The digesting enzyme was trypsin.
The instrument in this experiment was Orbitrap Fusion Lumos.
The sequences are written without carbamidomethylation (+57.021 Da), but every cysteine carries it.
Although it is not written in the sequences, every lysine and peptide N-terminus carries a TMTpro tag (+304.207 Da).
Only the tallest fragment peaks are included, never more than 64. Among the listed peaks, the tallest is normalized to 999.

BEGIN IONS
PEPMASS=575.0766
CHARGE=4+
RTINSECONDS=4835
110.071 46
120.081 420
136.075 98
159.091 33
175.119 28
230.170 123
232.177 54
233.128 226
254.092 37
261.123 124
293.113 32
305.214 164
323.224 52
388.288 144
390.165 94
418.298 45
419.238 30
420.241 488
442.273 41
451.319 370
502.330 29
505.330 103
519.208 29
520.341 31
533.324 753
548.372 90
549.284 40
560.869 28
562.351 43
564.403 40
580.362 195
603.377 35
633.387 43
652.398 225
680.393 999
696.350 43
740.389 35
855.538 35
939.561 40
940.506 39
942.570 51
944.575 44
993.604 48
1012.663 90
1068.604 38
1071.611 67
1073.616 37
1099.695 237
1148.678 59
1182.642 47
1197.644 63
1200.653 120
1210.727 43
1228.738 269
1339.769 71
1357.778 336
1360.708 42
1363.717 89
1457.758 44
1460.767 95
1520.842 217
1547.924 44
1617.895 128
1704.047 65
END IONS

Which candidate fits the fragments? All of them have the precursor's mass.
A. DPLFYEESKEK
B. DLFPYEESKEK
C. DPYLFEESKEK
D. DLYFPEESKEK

B fits best.

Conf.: very high
What each peak is:
120.081	Imm-F
136.075	Imm-Y
233.128	internal-PY-CO
261.123	internal-PY
293.113	internal-YE
305.214	cleaved tag
390.165	internal-PYE
420.241	b1
451.319	y1
502.330	internal-SK-H2O
505.330	a2
519.208	internal-PYEE
520.341	internal-SK
533.324	b2
562.351	y2-H2O
580.362	y2
652.398	a3
680.393	b3
940.506	b5
1012.663	y3
1099.695	y4
1210.727	y5-H2O
1228.738	y5
1339.769	y6-H2O
1357.778	y6
1520.842	y7
1617.895	y8